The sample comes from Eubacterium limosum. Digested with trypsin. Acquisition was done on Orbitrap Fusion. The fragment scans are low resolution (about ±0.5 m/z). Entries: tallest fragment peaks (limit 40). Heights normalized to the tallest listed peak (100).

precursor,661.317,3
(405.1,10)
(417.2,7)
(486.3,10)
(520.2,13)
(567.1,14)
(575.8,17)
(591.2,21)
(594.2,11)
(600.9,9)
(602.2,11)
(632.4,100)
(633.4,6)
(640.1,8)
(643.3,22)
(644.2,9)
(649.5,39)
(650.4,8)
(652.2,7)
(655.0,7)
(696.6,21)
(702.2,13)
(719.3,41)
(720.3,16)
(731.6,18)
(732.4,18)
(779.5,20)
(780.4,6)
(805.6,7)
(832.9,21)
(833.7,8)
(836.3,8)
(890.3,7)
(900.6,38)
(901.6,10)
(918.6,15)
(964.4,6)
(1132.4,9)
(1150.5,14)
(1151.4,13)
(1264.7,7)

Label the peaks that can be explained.
405.1 -> y(4), 417.2 -> y(9)(2+), 486.3 -> b(5), 520.2 -> y(5), 575.8 -> b(11)(2+), 591.2 -> y(6), 632.4 -> b(12)(2+), 696.6 -> b(14)(2+), 702.2 -> y(8)-NH3, 719.3 -> y(8), 720.3 -> y(8)+i, 731.6 -> b(15)(2+), 805.6 -> y(16)(2+), 832.9 -> b(17)(2+), 890.3 -> y(18)(2+), 918.6 -> b(19)(2+), 964.4 -> b(9), 1150.5 -> b(11)

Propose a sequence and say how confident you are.
SDLGLEDAYSVLGAADSGNK
Confidence: high